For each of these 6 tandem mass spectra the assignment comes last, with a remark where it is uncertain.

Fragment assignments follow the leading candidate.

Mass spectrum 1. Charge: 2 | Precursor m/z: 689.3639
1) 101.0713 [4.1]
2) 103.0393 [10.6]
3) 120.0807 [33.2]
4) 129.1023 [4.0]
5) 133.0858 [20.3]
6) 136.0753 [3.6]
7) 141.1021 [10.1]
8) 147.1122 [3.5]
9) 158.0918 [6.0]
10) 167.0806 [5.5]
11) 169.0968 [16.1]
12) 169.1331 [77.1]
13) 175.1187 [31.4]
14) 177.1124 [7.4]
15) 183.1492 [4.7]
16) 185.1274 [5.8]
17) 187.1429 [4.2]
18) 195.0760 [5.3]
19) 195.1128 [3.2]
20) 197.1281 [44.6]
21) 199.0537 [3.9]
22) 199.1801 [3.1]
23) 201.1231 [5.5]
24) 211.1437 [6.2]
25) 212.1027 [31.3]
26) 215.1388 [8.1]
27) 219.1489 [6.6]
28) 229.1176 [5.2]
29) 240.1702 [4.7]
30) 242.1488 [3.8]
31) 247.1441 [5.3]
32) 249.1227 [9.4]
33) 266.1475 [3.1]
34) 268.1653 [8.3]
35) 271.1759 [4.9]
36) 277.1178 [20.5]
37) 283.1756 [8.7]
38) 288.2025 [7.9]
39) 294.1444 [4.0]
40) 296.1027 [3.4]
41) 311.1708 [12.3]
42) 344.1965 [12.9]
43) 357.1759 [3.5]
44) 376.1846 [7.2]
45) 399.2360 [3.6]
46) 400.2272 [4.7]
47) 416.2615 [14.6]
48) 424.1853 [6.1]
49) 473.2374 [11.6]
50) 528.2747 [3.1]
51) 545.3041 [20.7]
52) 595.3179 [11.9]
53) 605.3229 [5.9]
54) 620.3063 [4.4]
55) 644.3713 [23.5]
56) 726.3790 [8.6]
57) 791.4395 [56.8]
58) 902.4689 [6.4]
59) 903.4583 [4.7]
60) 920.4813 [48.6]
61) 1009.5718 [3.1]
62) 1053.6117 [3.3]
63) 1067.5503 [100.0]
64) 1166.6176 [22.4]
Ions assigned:
y1	175.1187
y2	288.2025
y3	416.2615
y4	545.3041
y5	644.3713
y6	791.4395
y7	920.4813
y8	1067.5503
y9	1166.6176
b2	212.1027
b3	311.1708
y1-NH3	158.0918
y2-NH3	271.1759
y3-NH3	399.2360
y4-NH3	528.2747
y7-H2O	902.4689
y7-NH3	903.4583
a3	283.1756
internal PV-CO	169.1331
internal PV	197.1281
internal VE-CO	201.1231
internal VF-CO	219.1489
internal VE	229.1176
internal QL	242.1488
internal VF	247.1441
internal FE-CO	249.1227
internal FE	277.1178
internal PVF	344.1965
internal VEQ	357.1759
internal VFE	376.1846
internal FEF	424.1853
internal PVFE	473.2374
internal PVFEF	620.3063
imm Q	101.0713
imm F	120.0807
Interpretation: [+43.0058]-APVFEFVEQLR
Match confidence: 0.99
Also possible: none
Precursor mass error: +3.2 ppm
Protein match: Fatty acid synthase (FASN, P49327)
Residues: 656-666
Precursor neutral mass: 1376.713 Da
Order not shown by the fragments: A1-P2

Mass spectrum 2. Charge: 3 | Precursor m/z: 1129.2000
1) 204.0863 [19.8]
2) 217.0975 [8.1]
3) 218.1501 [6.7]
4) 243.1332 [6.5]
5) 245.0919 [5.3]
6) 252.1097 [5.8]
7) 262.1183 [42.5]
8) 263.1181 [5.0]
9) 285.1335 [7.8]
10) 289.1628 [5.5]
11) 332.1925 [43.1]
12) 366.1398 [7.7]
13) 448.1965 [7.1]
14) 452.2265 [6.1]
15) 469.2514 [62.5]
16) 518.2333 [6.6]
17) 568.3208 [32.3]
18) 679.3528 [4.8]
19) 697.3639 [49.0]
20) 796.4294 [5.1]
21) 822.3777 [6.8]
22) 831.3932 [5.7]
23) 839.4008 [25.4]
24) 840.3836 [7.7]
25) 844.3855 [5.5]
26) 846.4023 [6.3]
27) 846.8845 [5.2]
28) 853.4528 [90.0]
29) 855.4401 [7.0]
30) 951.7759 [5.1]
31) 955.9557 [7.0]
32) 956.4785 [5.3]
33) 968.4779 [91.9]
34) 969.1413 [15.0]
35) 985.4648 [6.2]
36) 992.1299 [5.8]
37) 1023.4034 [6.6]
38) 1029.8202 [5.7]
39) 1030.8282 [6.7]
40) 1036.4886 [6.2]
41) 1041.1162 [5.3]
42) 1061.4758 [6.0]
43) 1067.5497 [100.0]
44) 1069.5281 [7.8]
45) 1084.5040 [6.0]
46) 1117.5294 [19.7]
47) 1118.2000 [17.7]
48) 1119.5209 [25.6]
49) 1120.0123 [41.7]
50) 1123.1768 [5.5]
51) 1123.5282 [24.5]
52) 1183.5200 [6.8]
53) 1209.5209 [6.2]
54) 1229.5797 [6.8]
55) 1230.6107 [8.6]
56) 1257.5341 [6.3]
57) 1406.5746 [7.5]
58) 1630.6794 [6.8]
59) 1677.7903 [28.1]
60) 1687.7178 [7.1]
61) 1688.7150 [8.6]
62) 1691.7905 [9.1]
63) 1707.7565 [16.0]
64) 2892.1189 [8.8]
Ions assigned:
y2	218.1501
y3	332.1925
y4	469.2514
y5	568.3208
y6	697.3639
y7	796.4294
y8	853.4528
y9	968.4779
y10	1067.5497
y11	1230.6107
b17++	985.4648
y4-NH3	452.2265
y6-H2O	679.3528
p-NH3+++	1123.5282
internal HN	252.1097
Interpretation: TC[+57.0215]VVVDVSHEDPEVQFKWYVDGVEVHNAK
Match confidence: 0.90
Also possible: none
Precursor mass error: -9.0 ppm
Protein match: Immunoglobulin heavy constant gamma 3 (IGHG3, P01860)
Residues: 190-218
Precursor neutral mass: 3384.578 Da
Order not shown by the fragments: T1-K17, A28-K29

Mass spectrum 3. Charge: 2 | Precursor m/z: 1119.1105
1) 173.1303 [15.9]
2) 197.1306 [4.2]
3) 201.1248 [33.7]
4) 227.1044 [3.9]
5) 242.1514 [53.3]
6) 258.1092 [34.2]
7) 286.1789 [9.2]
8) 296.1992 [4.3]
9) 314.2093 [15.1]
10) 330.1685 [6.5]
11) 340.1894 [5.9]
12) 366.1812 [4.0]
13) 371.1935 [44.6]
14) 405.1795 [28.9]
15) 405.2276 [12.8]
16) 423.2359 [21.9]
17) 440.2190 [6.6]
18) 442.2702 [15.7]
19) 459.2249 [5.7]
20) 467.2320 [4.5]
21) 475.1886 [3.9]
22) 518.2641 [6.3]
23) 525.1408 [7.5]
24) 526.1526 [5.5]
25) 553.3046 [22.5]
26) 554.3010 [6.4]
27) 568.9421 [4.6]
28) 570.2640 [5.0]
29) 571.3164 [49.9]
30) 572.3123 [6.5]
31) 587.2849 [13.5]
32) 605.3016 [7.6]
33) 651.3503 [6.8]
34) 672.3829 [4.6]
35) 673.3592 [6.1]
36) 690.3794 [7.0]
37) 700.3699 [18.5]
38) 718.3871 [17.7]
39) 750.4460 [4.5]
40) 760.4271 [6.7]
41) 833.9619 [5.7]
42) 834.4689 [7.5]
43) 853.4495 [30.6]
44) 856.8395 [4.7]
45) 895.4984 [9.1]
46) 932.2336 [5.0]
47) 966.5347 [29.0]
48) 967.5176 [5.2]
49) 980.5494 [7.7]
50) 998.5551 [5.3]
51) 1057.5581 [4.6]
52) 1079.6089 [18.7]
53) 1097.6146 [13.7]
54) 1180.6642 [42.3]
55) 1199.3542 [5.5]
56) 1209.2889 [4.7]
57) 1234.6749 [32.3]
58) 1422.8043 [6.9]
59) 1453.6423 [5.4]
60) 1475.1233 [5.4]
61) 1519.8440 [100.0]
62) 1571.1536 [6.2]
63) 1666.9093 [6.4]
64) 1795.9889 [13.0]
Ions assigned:
y3	286.1789
y4	423.2359
y6	651.3503
y8	853.4495
y9	966.5347
y10	1079.6089
y11	1180.6642
y13	1422.8043
y14	1519.8440
y14++	760.4271
y15	1666.9093
y15++	833.9619
y16	1795.9889
b2	201.1248
b3	314.2093
b4	442.2702
b5	571.3164
b6	718.3871
b9	1057.5581
y4-H2O	405.2276
b3-H2O	296.1992
b5-H2O	553.3046
b6-H2O	700.3699
b17-H2O++	967.5176
a2	173.1303
internal PV	197.1306
internal PE	227.1044
internal IQ	242.1514
internal QE	258.1092
internal TEV	330.1685
internal PEI	340.1894
internal EVH	366.1812
internal IQE	371.1935
internal QEF	405.1795
internal IQEF	518.2641
y15++ M+1	834.4689
Interpretation: SIIQEFPEITILTTEVHPVA
Match confidence: 0.99
Also possible: none
Precursor mass error: +3.3 ppm
Protein match: Uracil phosphoribosyltransferase homolog (UPRT, Q96BW1)
Residues: 278-297
Precursor neutral mass: 2236.206 Da
Order not shown by the fragments: S1-I2, E8-I9, E15-V16, P18-A20

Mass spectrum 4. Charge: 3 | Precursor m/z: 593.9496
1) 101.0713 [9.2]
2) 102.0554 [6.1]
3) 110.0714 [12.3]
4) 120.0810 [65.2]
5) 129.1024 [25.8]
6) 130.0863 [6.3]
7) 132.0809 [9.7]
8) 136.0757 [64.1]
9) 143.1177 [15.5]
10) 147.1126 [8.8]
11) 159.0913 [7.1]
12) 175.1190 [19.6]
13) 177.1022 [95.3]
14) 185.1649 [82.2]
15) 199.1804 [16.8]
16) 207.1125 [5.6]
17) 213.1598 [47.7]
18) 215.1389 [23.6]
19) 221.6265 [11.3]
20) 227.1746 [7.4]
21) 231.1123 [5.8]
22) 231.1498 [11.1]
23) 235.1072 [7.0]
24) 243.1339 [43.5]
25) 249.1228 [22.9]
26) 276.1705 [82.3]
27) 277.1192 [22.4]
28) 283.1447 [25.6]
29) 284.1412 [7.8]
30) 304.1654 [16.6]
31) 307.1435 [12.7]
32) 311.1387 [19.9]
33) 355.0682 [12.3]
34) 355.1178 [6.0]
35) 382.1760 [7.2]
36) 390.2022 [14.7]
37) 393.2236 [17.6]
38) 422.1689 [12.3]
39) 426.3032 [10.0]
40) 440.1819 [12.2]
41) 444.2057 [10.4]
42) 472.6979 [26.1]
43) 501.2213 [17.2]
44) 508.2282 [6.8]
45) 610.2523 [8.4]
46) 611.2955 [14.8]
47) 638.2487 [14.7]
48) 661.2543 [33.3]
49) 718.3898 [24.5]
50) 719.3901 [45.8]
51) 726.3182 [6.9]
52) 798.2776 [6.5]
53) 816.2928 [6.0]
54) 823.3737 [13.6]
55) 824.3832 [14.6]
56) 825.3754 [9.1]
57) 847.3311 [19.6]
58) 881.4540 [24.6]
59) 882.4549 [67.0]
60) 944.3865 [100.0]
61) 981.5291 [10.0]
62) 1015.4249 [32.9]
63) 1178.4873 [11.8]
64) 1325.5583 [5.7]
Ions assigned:
y1	147.1126
y2	307.1435
y3	444.2057
y4	501.2213
y5	661.2543
y6	847.3311
y7	944.3865
y7++	472.6979
y8	1015.4249
y9	1178.4873
y10	1325.5583
b2	213.1598
y1-H2O	129.1024
y1-NH3	130.0863
a2	185.1649
internal C[+57.0215]GH	355.1178
internal FYA	382.1760
internal LEF	390.2022
internal EFY-H2O	422.1689
internal EFY	440.1819
internal PWC[+57.0215]GH	638.2487
internal PWC[+57.0215]GHC[+57.0215]	798.2776
imm E	102.0554
imm H	110.0714
imm F	120.0810
imm Y	136.0757
imm W	159.0913
Interpretation: VLLEFYAPWC[+57.0215]GHC[+57.0215]K
Match confidence: 0.50
Also possible: VLIEFYAPWC[+57.0215]GHC[+57.0215]K (0.50)
The sequence fits with Ile and with Leu.
Precursor neutral mass: 1778.827 Da

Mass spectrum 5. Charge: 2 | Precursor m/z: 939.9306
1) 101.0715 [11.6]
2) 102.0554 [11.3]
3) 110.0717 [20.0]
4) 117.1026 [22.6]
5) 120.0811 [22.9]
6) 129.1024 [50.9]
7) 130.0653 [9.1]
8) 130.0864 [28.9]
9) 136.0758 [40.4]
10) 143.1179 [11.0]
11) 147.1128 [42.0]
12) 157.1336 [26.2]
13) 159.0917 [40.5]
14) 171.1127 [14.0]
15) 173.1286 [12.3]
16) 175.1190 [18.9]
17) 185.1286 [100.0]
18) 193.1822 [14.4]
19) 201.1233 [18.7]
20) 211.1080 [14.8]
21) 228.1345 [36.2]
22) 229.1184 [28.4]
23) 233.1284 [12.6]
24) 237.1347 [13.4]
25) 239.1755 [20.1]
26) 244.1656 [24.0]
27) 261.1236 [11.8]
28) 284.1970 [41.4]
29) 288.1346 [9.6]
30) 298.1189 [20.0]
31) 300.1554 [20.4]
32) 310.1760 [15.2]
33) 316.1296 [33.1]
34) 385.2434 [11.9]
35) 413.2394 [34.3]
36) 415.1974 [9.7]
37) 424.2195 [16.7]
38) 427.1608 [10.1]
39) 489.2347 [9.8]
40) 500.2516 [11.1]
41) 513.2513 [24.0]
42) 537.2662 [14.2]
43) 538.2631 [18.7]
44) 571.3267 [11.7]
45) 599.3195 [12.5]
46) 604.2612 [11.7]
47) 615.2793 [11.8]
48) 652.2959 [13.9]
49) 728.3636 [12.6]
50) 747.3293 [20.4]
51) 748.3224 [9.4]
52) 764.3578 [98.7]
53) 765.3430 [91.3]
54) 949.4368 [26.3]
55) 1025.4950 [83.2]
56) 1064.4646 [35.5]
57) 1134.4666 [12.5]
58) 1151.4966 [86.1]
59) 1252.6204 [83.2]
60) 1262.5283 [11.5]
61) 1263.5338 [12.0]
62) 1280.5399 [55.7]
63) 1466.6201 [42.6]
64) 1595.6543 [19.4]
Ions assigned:
y1	147.1128
y2	310.1760
y3	424.2195
y4	538.2631
y6	764.3578
y8	949.4368
y9	1064.4646
y10	1151.4966
y11	1280.5399
y12	1466.6201
y13	1595.6543
b2	185.1286
b3	284.1970
b4	413.2394
b5	599.3195
b6	728.3636
y1-H2O	129.1024
y1-NH3	130.0864
y6-NH3	747.3293
y10-NH3	1134.4666
y11-H2O	1262.5283
a2	157.1336
a4	385.2434
a5	571.3267
internal AV-CO	143.1179
internal AV	171.1127
internal VE-CO	201.1233
internal VE-H2O	211.1080
internal VE	229.1184
internal EW-CO	288.1346
internal EW-H2O	298.1189
internal AVE	300.1554
internal EW	316.1296
internal VEW	415.1974
imm Q	101.0715
imm E	102.0554
imm Y	136.0758
imm W	159.0917
y11-H2O M+1	1263.5338
Interpretation: IAVEWESN[+0.9840]GQPENNYK
Match confidence: 0.98
Also possible: none
Precursor mass error: +1.8 ppm
Precursor neutral mass: 1877.847 Da
Order not shown by the fragments: I1-A2, G9-Q10, P11-E12

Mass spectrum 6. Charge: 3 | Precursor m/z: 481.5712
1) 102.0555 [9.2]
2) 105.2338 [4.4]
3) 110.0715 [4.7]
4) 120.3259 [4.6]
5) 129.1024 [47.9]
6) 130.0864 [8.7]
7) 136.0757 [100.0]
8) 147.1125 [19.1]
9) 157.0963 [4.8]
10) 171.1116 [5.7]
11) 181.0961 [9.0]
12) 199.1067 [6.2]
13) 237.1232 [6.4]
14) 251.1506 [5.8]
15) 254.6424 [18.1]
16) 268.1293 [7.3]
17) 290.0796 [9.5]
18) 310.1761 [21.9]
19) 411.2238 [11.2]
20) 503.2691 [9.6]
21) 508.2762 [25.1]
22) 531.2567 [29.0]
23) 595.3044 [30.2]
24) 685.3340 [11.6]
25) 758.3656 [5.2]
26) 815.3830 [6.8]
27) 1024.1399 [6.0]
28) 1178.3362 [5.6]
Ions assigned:
y1	147.1125
y2	310.1761
y3	411.2238
y4	508.2762
y4++	254.6424
y5	595.3044
y6	758.3656
y7	815.3830
b4	531.2567
b6	685.3340
y1-H2O	129.1024
y1-NH3	130.0864
internal PT-CO	171.1116
internal PT-H2O	181.0961
internal PT	199.1067
internal C[+57.0215]E	290.0796
imm E	102.0555
imm Y	136.0757
Interpretation: KIC[+57.0215]EPGYSPTYK
Match confidence: 0.99
Also possible: none
Precursor mass error: +0.4 ppm
Protein match: Cathepsin B (CTSB, P07858)
Residues: 209-220
Precursor neutral mass: 1441.692 Da
Order not shown by the fragments: K1-E4

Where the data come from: Sampled organism(s): Homo sapiens. Fragmentation was done with HCD.